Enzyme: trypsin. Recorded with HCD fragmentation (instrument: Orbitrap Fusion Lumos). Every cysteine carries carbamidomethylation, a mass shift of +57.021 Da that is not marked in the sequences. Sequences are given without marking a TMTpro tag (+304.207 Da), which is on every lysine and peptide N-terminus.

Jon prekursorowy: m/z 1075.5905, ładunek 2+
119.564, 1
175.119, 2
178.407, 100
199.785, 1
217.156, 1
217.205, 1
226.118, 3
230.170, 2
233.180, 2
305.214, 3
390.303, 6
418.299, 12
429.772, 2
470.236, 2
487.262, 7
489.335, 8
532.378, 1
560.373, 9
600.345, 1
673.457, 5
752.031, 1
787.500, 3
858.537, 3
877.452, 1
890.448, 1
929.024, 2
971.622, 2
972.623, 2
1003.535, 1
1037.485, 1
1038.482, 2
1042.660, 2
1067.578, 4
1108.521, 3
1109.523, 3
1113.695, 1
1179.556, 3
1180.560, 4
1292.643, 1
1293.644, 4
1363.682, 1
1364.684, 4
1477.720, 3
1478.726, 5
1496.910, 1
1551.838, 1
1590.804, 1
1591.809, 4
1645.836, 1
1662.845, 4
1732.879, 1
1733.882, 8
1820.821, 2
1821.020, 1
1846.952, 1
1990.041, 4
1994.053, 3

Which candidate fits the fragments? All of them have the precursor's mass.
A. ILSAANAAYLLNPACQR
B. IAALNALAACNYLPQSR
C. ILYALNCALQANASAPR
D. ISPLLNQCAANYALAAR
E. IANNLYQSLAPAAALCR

The answer is B, IAALNALAACNYLPQSR.

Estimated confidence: 0.99
Fragment ions: 175.119 = y1+, 487.262 = y4+, 600.345 = y5+, 877.452 = y7+, 1037.485 = y8+, 1108.521 = y9+, 1179.556 = y10+, 1292.643 = y11+, 1363.682 = y12+, 1477.720 = y13+, 1590.804 = y14+, 1732.879 = y16+, 418.299 = b1+, 489.335 = b2+, 560.373 = b3+, 673.457 = b4+, 787.500 = b5+, 858.537 = b6+, 971.622 = b7+, 1042.660 = b8+, 1113.695 = b9+, 470.236 = y4-NH3+, 390.303 = a1+, 532.378 = a3+, 305.214 = cleaved tag, 972.623 = b7+ M+1, 1038.482 = y8+ M+1, 1109.523 = y9+ M+1, 1180.560 = y10+ M+1